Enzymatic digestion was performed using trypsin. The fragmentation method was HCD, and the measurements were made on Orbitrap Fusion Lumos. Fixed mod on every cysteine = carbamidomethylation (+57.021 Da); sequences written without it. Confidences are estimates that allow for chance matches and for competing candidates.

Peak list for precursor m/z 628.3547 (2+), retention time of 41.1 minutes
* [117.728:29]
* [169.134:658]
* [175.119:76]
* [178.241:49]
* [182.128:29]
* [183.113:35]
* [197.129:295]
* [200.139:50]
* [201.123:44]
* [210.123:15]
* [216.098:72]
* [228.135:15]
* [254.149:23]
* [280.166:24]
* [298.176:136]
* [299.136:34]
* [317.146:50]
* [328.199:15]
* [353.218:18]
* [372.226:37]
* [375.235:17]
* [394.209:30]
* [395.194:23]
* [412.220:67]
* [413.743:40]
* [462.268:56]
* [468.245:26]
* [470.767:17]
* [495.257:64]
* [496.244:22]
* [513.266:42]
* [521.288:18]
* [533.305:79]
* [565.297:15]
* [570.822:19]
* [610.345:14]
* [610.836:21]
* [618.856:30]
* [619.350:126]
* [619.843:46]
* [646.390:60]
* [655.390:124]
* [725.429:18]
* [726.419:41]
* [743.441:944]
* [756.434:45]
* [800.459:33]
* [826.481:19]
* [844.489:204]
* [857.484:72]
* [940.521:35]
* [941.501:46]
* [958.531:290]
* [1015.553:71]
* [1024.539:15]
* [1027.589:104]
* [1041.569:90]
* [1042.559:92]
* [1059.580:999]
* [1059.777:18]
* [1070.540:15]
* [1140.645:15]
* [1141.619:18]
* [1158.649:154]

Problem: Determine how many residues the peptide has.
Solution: Residue count: 12.

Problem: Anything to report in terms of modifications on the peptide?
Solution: The answer is no.

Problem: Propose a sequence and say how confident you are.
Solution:
1. PVTNTPLASSLR (confidence 99%)

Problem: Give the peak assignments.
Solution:
1059.580 → y10
743.441 → y7
169.134 → a2
197.129 → b2
958.531 → y9
844.489 → y8
1158.649 → y11
298.176 → b3
619.350 → p-H2O++
1042.559 → y10-NH3
1041.569 → y10-H2O
533.305 → y5
175.119 → y1
216.098 → internal TN
412.220 → b4
495.257 → b5-H2O
646.390 → y6
462.268 → y4
317.146 → internal TNT
619.843 → p-NH3++
941.501 → y9-NH3
201.123 → internal VT
513.266 → b5
726.419 → y7-NH3
413.743 → y8-H2O++
372.226 → y7++
940.521 → y9-H2O
183.113 → internal VT-H2O
299.136 → internal TNT-H2O
394.209 → b4-H2O
280.166 → b3-H2O
395.194 → b4-NH3
496.244 → b5-NH3
826.481 → y8-H2O
570.822 → y11-H2O++
1141.619 → y11-NH3
725.429 → y7-H2O
521.288 → y10-H2O++
470.767 → y9-H2O++
375.235 → y3
1140.645 → y11-H2O

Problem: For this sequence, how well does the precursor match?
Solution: Theoretical m/z = 628.3539, thus error = +1.3 ppm.

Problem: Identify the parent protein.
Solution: DUF1659 domain-containing protein (Moth_1793, Q2RHJ5), residues 2 to 13.